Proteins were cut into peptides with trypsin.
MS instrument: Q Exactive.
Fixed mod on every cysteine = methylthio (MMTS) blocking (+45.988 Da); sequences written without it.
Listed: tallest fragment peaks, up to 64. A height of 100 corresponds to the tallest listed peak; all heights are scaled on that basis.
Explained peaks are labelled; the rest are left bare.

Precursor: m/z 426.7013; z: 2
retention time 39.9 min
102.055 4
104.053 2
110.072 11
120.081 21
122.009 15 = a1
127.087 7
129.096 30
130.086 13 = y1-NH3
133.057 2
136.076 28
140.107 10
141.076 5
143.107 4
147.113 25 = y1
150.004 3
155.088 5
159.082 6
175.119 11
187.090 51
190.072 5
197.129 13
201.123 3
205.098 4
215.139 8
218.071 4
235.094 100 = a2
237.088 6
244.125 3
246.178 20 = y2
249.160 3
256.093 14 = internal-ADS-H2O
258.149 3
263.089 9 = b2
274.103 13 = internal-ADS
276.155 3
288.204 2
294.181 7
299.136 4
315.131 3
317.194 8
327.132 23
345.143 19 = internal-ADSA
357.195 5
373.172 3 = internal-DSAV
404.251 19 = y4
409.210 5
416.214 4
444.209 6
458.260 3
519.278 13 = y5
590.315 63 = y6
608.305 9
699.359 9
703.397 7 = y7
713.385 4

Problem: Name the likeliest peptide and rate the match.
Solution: {"CLADSAVK": "99%"}

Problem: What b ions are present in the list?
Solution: b2.

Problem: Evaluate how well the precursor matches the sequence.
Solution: Expected m/z 426.7013; deviation -0.1 ppm.

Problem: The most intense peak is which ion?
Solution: At m/z 235.094 the ion is a2, which denotes the first 2 residues (CL), charge 1+, minus CO.